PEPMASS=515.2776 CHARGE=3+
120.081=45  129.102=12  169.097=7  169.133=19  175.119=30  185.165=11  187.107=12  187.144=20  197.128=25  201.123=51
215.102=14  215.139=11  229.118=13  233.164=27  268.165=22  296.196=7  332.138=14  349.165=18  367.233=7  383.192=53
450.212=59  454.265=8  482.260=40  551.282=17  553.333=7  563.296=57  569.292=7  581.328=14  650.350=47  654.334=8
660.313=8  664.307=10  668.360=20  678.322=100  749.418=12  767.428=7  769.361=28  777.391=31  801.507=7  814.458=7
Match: VPVADVSVVDLTC[Propionamide]R
How sure: fairly high
Modified residues: propionamide on C13 | Elemental formula: C66H114N18O22S | Monoisotopic mass: 1542.8076 Da | Precursor mass error: +2.2 ppm | Share of listed intensity explained: 81% | Bond coverage: 12 of 13 | Species: Thermoclostridium stercorarium | Residues the ladder does not order: V1-P2
What each peak is:
175.119: y1
349.165: y2
450.212: y3
563.296: y4
678.322: y5
777.391: y6
197.128: b2
296.196: b3
367.233: b4
482.260: b5
581.328: b6
668.360: b7
767.428: b8
332.138: y2-NH3
660.313: y5-H2O
650.350: b7-H2O
749.418: b8-H2O
169.133: a2
454.265: a5
553.333: a6
169.097: VS-H2O internal
187.107: VS internal
187.144: LT-CO internal
201.123: DL-CO internal
215.102: DV internal
215.139: LT internal
229.118: DL internal
268.165: PVA internal
383.192: PVAD internal
569.292: PVADVS internal

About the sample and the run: Experimental condition: organism: SEM1b microbial consortium (Ruminiclostridium thermocellum, Coprothermobacter proteolyticus, Methanothermobacter thermautotrophicus and others); material: cells from culture; medium: spruce cellulose medium; time: 13 h. Protease used: trypsin. Precursors were fragmented using HCD; instrument: Q Exactive.